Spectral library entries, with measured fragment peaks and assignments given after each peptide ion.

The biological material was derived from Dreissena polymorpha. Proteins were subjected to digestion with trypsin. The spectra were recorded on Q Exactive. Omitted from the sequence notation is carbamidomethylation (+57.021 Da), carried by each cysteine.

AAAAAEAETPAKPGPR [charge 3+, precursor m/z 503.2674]
110.071; 15
115.087; 63 a2
120.081; 16
129.102; 34
130.086; 5
136.076; 17
143.082; 99 b2
147.112; 15
155.081; 4 internal PG
167.056; 3
169.098; 28 internal PA
173.092; 16 internal AE-CO
175.119; 31 y1
183.076; 3 internal AE-H2O
183.113; 3
200.141; 3 internal AK
201.087; 41 internal AE
201.123; 5
213.098; 22
214.118; 52 b3
218.149; 4
240.134; 5
257.160; 10 a4
272.124; 16 internal AAE
284.123; 5 internal AET-H2O
285.156; 12 b4
297.191; 14 internal PAK
299.062; 18
302.135; 5 internal AET
311.170; 4
343.163; 4 internal AAAE
354.209; 4
359.030; 5
361.719; 22 y7++
371.240; 57
409.215; 5 y4-NH3
412.243; 15 y8++
415.035; 4
426.247; 44 y4
454.715; 4
495.231; 3
512.285; 14 y10++
554.341; 5 y5
564.266; 12
567.798; 6 y11-H2O++
576.806; 14 y11++
612.324; 17 y12++
625.372; 6 y6
636.257; 52
647.838; 5 y13++
705.409; 3 y7-NH3
722.430; 100 y7
724.450; 3
804.376; 10
823.482; 29 y8
842.395; 4
952.528; 20 y9
1023.557; 21 y10
Match confidence: high, 99%